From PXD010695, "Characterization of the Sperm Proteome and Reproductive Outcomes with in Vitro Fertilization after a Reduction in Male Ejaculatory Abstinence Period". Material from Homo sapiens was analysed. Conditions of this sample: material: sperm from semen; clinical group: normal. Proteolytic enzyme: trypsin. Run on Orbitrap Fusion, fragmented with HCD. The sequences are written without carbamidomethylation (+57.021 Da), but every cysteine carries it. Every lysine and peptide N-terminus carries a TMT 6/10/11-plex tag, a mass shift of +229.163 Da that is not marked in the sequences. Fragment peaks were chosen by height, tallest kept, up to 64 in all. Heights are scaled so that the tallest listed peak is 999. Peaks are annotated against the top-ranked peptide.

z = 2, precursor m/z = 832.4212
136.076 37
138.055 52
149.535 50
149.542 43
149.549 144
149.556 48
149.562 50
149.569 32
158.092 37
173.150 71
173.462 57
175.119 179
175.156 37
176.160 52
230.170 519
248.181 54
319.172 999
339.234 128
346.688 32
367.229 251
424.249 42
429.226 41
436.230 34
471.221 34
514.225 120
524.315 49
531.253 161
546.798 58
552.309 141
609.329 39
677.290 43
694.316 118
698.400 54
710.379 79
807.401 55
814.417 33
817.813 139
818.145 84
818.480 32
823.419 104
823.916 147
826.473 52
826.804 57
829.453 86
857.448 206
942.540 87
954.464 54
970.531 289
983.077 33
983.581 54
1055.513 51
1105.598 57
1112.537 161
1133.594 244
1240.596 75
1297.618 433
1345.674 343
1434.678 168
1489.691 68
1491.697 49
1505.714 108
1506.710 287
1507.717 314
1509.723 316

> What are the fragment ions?
- y1+ +R, 175.12
- y3+ +GS, 319.17
- y5+ +PD, 531.25
- y6+ +Y, 694.32
- y7+ +I, 807.40
- y8+ +F, 954.46
- y9+ +T, 1055.51
- y10+ +G, 1112.54
- y11+ +Q, 1240.60
- y12+ +G, 1297.62
- b1+ +H, 367.23
- b2+ +G, 424.25
- b3+ +Q, 552.31
- b4+ +G, 609.33
- b5+ +T, 710.38
- b6+ +F, 857.45
- b6++, 429.23
- b7+ +I, 970.53
- b8+ +Y, 1133.59
- b10+ +PD, 1345.67
- y1-NH3+, 158.09
- y5-NH3+, 514.23
- y6-NH3+, 677.29
- a1+, 339.23
- a3+, 524.32
- a6+, 829.45
- a7+, 942.54
- a8+, 1105.60
- p-H2O++, 823.42
- p-NH3++, 823.92
- immonium Y, 136.08
- intact tag, 230.17

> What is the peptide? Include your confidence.
HGQGTFIYPDGSR
Reliability: very strong, 99%

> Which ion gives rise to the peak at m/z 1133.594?
The m/z 1133.594 peak is b8+, meaning the first 8 residues (HGQGTFIY), charge 1+.

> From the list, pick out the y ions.
y1, y3, y5, y6, y7, y8, y9, y10, y11 and y12.